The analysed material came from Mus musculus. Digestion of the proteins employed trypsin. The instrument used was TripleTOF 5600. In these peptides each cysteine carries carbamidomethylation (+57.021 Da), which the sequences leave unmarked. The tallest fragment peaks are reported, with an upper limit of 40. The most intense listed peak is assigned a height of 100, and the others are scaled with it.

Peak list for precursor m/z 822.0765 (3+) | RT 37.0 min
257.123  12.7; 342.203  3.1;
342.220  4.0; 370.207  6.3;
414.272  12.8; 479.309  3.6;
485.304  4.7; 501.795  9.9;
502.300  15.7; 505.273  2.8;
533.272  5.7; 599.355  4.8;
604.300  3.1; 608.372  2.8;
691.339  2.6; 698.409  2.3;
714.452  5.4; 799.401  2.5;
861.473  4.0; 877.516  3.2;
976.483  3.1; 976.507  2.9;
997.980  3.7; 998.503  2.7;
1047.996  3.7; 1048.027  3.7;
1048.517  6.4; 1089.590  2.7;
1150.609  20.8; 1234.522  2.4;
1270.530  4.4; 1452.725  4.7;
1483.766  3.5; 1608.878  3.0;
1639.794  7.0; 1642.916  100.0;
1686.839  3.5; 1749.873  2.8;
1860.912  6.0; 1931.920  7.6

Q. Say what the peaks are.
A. 257.123 b3; 370.207 b4; 414.272 y4; 485.304 y5; 505.273 a5; 533.272 b5; 599.355 y6; 604.300 b6; 691.339 b7; 698.409 y7; 861.473 y8; 976.507 y9; 1047.996 y19^2; 1089.590 y10; 1452.725 y13; 1686.839 y15; 1860.912 y17; 1931.920 y18

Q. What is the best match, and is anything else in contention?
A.
#1 AANLYASSPHSEFLDYVNAPIGK, 99%